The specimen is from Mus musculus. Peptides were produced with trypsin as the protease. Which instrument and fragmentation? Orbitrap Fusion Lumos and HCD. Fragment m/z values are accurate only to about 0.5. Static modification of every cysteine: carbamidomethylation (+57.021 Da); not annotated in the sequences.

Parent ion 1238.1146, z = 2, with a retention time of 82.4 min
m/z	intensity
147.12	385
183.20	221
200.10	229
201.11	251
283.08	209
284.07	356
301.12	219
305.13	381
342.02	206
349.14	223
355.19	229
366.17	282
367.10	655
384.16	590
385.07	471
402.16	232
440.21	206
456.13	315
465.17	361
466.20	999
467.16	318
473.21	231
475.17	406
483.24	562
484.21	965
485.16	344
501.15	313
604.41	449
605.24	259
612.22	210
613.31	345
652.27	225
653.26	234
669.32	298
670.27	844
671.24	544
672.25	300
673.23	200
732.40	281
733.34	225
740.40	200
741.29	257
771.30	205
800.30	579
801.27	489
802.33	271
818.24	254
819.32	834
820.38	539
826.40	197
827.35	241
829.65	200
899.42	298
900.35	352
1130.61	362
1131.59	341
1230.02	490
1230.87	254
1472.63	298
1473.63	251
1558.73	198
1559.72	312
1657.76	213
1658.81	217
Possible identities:
  QATTVEGMVSPEDPTLSKEGLSAK [very strong]
Modifications: none | Calculated monoisotopic mass: 2474.2210 Da | Mass error: -2.6 ppm | Explained intensity: 57% | Source protein: SPOC domain-containing protein 1 (Spocd1, B1ASB6) | Position in protein: 66-89 | Residues the ladder does not order: Q1-A2, E6-M8, S10-D13, P14-L16, G20-L21, S22-A23
Ions assigned:
147.12 → y1
183.20 → b2-NH3
200.10 → b2
201.11 → y2-NH3
283.08 → b3-H2O
284.07 → b3-NH3
301.12 → b3
305.13 → y3
384.16 → b4-H2O
402.16 → b4
473.21 → a5
475.17 → y5
483.24 → b5-H2O
484.21 → b5-NH3
485.16 → b5-NH3 isotope
501.15 → b5
604.41 → y6
612.22 → b6-H2O
613.31 → b6-NH3
669.32 → b7-H2O
670.27 → b7-NH3
732.40 → y7
800.30 → b8-H2O
818.24 → b8
819.32 → y8
820.38 → y8 isotope
829.65 → y16++
899.42 → b9-H2O
900.35 → b9-NH3
1130.61 → y11
1230.02 → precursor-NH3++
1558.73 → y15
1657.76 → y16
1658.81 → y16 isotope